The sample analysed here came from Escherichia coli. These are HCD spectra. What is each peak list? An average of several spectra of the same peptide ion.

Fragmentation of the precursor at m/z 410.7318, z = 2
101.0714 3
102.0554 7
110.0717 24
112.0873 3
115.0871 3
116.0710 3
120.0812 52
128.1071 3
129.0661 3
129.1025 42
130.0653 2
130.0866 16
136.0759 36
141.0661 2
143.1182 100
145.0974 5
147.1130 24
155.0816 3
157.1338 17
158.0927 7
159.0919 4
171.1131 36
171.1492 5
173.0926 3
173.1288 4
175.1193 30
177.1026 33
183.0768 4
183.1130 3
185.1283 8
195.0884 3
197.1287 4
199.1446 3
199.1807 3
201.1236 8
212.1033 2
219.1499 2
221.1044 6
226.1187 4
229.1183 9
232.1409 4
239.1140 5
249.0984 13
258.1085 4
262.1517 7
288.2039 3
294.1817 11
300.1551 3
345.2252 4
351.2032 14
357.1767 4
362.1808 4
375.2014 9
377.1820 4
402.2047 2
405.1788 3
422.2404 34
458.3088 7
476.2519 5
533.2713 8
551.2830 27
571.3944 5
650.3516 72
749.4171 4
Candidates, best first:
#1 AVVEAGFK (0.99)
Elemental formula: C38H61N9O11
Theoretical neutral mass: 819.4491 Da
Explained intensity: 62%
Backbone bonds with an ion: 7 of 7
Source protein: Multifunctional CCA protein (cca, P06961)
Protein positions: 377-384
Organism: Escherichia coli
Stretches of unproven order: none
Peak annotations: int(AG-CO) = 101.0714 | E immonium = 102.0554 | F immonium = 120.0812 | int(AG) = 129.0661 | y1-H2O = 129.1025 | y1-NH3 = 130.0866 | a2 = 143.1182 | y1 = 147.1130 | b2 = 171.1131 | int(VV-CO) = 171.1492 | int(VV) = 199.1446 | int(VE-CO) = 201.1236 | int(VE) = 229.1183 | int(EAG) = 258.1085 | y2 = 294.1817 | int(VEA) = 300.1551 | y3 = 351.2032 | int(VEAG) = 357.1767 | int(EAGF) = 405.1788 | y4 = 422.2404 | y5-H2O = 533.2713 | y5 = 551.2830 | y6 = 650.3516 | y7 = 749.4171